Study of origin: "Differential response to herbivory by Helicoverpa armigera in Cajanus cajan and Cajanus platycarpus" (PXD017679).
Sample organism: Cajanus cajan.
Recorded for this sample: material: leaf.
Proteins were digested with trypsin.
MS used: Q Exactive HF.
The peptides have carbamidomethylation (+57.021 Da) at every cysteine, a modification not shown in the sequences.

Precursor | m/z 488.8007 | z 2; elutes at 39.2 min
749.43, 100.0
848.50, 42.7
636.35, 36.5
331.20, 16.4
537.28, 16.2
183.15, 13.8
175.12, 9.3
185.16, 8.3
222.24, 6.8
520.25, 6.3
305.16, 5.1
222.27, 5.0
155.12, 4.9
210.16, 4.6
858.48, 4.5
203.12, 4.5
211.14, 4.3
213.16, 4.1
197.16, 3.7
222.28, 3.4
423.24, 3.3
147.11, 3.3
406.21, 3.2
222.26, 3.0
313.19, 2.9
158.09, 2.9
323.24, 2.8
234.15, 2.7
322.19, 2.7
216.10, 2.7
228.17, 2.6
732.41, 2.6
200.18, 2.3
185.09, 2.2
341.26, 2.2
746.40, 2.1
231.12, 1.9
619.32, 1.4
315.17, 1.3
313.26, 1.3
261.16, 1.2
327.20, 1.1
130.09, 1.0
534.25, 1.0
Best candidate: KVIVNTFR
Confidence: confident
Mods: none; Formula: C45H77N13O11; Bonds covered: 7 of 7; Precursor neutral mass: 975.587 Da
Annotation: y1-NH3 (158.09); y1 (175.12); int VI-CO (185.16); a2 (200.18); b2-H2O (210.16); b2-NH3 (211.14); int VI (213.16); int NT (216.10); b2 (228.17); y2-NH3 (305.16); a3 (313.26); int VNT (315.17); y2 (322.19); b3-H2O (323.24); int IVN (327.20); b3 (341.26); y3-NH3 (406.21); y3 (423.24); y4-NH3 (520.25); y4 (537.28); y5-NH3 (619.32); y5 (636.35); y6-NH3 (732.41); y6 (749.43); y7 (848.50)